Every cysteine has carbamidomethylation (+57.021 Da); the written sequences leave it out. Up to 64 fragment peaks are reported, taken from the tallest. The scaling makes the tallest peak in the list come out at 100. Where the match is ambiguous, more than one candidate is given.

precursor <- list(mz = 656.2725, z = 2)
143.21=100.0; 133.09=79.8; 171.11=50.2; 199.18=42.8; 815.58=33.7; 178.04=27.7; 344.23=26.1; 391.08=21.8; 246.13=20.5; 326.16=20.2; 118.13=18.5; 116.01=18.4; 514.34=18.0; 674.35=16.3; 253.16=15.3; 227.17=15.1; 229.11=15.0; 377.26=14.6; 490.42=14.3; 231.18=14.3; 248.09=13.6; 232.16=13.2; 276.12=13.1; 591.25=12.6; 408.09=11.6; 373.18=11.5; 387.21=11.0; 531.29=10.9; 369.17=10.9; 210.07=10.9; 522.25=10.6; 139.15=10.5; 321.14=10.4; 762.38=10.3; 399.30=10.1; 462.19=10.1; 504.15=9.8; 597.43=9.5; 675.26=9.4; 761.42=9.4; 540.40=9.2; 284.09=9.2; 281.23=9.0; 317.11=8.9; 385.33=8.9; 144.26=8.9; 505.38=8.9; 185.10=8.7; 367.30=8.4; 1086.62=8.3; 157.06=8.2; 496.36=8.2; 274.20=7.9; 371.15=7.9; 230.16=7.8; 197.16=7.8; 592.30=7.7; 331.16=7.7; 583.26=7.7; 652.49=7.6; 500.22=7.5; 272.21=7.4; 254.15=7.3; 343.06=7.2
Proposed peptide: AVLDDCSCCLV, very high
Modified residues: only the fixed ones
Elemental formula: C51H86N14O20S3
Calculated monoisotopic mass: 1310.5305 Da
Mass error: -0.0 ppm
Explained intensity: 30%
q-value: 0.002
Precursor neutral mass: 1310.530 Da
Cleavage: one end was not made by the enzyme
Stretches of unproven order: A1-V2
Peak assignments:
118.13 → y1+
143.21 → a2+
171.11 → b2+
231.18 → y2+
284.09 → b3+
371.15 → a4+
373.18 → y3-H2O+
391.08 → y3+
399.30 → b4+
514.34 → b5+
674.35 → b6+
675.26 → b6+ M+1
761.42 → b7+

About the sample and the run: Peptides were produced with trypsin as the protease. Tandem mass spectra were obtained by HCD. Low-resolution MS/MS; allow 0.5 m/z on fragment masses.